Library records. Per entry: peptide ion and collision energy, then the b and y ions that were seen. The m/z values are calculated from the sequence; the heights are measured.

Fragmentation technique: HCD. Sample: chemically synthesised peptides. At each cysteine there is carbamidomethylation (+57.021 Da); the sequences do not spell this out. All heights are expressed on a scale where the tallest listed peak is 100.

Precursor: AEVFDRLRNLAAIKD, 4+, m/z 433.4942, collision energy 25
    134.045 ... 3.00 <y1>
    201.087 ... 15.00 <b2>
    262.140 ... 6.00 <y2>
    390.575 ... 2.00 <y10+++>
    428.918 ... 1.00 <y11+++>
    429.239 ... 2.00 <b11+++>
    446.261 ... 2.00 <y4>
    477.940 ... 17.00 <y12+++>
    510.963 ... 100.00 <y13+++>
    553.977 ... 41.99 <y14+++>
    585.359 ... 1.00 <y10++>
    607.836 ... 2.00 <b10++>
    643.354 ... 7.00 <b11++>
    678.873 ... 2.00 <b12++>

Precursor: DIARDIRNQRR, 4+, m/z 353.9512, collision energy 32
    175.119 ... 12.00 <y1>
    229.118 ... 2.00 <b2>
    281.507 ... 100.00 <y6+++>
    287.164 ... 4.00 <y4++>
    395.562 ... 2.00 <y9+++>
    421.757 ... 2.00 <y6++>
    456.257 ... 13.00 <b4>
    571.283 ... 30.00 <b5>

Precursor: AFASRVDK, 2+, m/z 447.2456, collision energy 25
    147.113 ... 14.00 <y1>
    219.113 ... 28.00 <b2>
    262.140 ... 4.00 <y2>
    290.150 ... 4.00 <b3>
    338.193 ... 13.00 <y6++>
    411.727 ... 37.99 <y7++>
    517.309 ... 2.00 <y4>
    533.283 ... 2.00 <b5>
    604.341 ... 23.00 <y5>
    632.352 ... 3.00 <b6>
    675.378 ... 100.00 <y6>
    747.378 ... 20.00 <b7>
    822.447 ... 6.00 <y7>

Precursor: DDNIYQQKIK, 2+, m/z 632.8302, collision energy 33
    147.113 ... 37.01 <y1>
    231.061 ... 36.01 <b2>
    260.197 ... 17.00 <y2>
    345.104 ... 81.98 <b3>
    388.292 ... 15.00 <y3>
    404.240 ... 5.00 <y6++>
    458.188 ... 21.00 <b4>
    460.782 ... 8.00 <y7++>
    516.350 ... 14.00 <y4>
    517.803 ... 17.00 <y8++>
    575.317 ... 10.00 <y9++>
    621.251 ... 4.00 <b5>
    644.409 ... 23.00 <y5>
    749.310 ... 3.00 <b6>
    807.472 ... 100.00 <y6>
    877.369 ... 3.00 <b7>
    920.556 ... 16.00 <y7>
    1034.599 ... 5.00 <y8>
    1118.548 ... 5.00 <b9>